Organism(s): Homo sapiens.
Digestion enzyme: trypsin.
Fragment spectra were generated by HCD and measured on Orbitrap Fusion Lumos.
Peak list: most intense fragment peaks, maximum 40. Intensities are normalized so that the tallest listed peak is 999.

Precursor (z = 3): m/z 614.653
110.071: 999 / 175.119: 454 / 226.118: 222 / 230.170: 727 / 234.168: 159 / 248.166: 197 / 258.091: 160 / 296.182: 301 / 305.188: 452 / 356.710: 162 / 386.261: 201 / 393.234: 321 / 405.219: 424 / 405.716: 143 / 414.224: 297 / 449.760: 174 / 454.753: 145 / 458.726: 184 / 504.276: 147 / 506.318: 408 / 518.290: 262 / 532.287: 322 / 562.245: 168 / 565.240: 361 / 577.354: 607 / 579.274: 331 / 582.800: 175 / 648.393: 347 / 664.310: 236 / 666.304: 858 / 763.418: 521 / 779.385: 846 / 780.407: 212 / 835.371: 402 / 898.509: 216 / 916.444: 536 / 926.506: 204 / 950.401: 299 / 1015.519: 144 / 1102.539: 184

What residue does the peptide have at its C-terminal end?
That is arginine (R).

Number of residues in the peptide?
It contains 13 residues.

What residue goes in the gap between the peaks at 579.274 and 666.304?
The match is serine (S): gap 87.030, residue mass 87.032.

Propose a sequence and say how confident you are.
HK(tmt)NMSVHLSPC(cam)FR
Posterior probability: 99%

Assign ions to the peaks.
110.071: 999 [Imm-H] / 175.119: 454 [y(1)] / 226.118: 222 [unassigned] / 230.170: 727 [whole tag] / 234.168: 159 [unassigned] / 248.166: 197 [b(2) 2+] / 258.091: 160 [internal PC(cam)] / 296.182: 301 [b(3)-H2O 2+] / 305.188: 452 [b(3) 2+] / 356.710: 162 [unassigned] / 386.261: 201 [unassigned] / 393.234: 321 [unassigned] / 405.219: 424 [b(5)-H2O 2+] / 405.716: 143 [b(5)-NH3 2+] / 414.224: 297 [b(5) 2+] / 449.760: 174 [unassigned] / 454.753: 145 [b(6)-H2O 2+] / 458.726: 184 [y(7) 2+] / 504.276: 147 [unassigned] / 506.318: 408 [unassigned] / 518.290: 262 [unassigned] / 532.287: 322 [b(7) 2+] / 562.245: 168 [y(4)-NH3] / 565.240: 361 [unassigned] / 577.354: 607 [unassigned] / 579.274: 331 [y(4)] / 582.800: 175 [unassigned] / 648.393: 347 [unassigned] / 664.310: 236 [unassigned] / 666.304: 858 [y(5)] / 763.418: 521 [unassigned] / 779.385: 846 [y(6)] / 780.407: 212 [unassigned] / 835.371: 402 [unassigned] / 898.509: 216 [a(6)] / 916.444: 536 [y(7)] / 926.506: 204 [b(6)] / 950.401: 299 [unassigned] / 1015.519: 144 [y(8)] / 1102.539: 184 [y(9)]

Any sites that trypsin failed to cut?
Uncut after K2; total 1.